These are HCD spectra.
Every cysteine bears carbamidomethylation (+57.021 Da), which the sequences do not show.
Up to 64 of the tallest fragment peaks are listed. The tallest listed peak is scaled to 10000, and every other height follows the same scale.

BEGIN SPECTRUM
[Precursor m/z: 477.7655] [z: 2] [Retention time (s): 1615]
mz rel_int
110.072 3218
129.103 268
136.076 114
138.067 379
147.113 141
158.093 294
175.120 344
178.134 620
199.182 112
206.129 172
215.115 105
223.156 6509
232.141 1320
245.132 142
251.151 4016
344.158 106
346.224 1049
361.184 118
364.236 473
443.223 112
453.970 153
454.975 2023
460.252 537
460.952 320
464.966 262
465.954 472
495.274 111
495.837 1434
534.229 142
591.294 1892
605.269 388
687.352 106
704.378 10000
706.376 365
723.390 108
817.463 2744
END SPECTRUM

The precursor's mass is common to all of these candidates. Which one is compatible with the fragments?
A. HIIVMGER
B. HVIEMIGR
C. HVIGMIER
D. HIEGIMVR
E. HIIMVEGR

HIIMVEGR, labeled E. Per candidate, the matched b and y ions number 7 for A, 4 for B, 2 for C, 4 for D and 11 for E.

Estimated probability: 0.99
Labelled peaks: 175.120 [y1 +R]; 232.141 [y2 +G]; 361.184 [y3 +E]; 460.252 [y4 +V]; 591.294 [y5 +M]; 704.378 [y6 +I]; 817.463 [y7 +I]; 251.151 [b2 +HI]; 364.236 [b3 +I]; 495.274 [b4 +M]; 723.390 [b6 +VE]; 158.093 [y1-17]; 215.115 [y2-17]; 344.158 [y3-17]; 443.223 [y4-17]; 687.352 [y6-17]; 346.224 [b3-18]; 223.156 [a2]; 245.132 [internal IM]; 110.072 [imm. H]